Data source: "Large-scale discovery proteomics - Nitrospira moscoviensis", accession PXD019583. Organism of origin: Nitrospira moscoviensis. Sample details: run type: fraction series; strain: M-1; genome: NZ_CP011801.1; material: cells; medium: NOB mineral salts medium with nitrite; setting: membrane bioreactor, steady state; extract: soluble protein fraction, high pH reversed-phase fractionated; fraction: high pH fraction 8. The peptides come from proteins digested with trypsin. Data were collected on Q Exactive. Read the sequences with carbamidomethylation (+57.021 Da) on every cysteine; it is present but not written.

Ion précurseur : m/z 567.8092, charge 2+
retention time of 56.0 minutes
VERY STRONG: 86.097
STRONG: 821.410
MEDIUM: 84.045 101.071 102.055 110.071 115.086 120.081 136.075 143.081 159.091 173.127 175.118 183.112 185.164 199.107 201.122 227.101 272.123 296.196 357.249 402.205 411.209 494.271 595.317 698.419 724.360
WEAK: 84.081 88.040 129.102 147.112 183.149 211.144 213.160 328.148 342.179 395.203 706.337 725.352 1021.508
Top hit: LSLPETVYGR (0.99)
Modified residues: none; Molecular formula: C51H83N13O16; Precursor error: -3.7 ppm; Protein: Uncharacterized protein (NITMOv2_1768, A0A0K2GB67); Organism: Nitrospira moscoviensis; Residues the ladder does not order: L1-S2, Y8-G9
Annotation: 86.097 [imm(L/I)]; 821.410 [y7+]; 595.317 [y5+]; 411.209 [y7++]; 201.122 [b2+]; 724.360 [y6+]; 227.101 [int. PE]; 199.107 [int. PE-CO]; 173.127 [a2+]; 183.112 [b2-H2O+]; 402.205 [y7-H2O++]; 84.045 [imm(E-H2O)]; 136.075 [imm(Y)]; 296.196 [b3-H2O+]; 102.055 [imm(E)]; 175.118 [y1+]; 494.271 [y4+]; 183.149 [int. LP-CO]; 395.203 [y3+]; 328.148 [int. PET]; 211.144 [int. LP]